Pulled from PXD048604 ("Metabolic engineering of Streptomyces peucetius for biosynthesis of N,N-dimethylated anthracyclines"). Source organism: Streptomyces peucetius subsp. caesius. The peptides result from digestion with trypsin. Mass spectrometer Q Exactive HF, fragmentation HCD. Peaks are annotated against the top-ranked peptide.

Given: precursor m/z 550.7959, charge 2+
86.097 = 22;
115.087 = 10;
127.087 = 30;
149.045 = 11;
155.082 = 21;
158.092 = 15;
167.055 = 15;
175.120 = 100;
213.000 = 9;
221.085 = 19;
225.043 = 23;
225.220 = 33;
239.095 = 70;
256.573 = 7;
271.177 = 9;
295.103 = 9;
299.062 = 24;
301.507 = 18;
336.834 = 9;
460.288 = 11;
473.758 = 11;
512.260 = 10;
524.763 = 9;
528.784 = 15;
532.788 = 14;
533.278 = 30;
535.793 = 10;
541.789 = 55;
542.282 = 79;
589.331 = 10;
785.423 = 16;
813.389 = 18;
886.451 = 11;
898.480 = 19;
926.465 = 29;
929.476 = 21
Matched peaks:
mz,ion
86.097,Imm-L/I
127.087,a2+
155.082,b2+
158.092,y1-NH3+
175.120,y1+
271.177,y2-NH3+
460.288,y4+
473.758,y9++
512.260,b6+
541.789,p-H2O++
542.282,p-NH3++
589.331,y5+
785.423,y7-NH3+
813.389,b9+
898.480,a10+
926.465,b10+
929.476,y9-NH3+
Interpretation: GPGSGRETAIR
Estimated confidence: 0.99
Intensity explained: 58% | Bonds covered: 5 of 10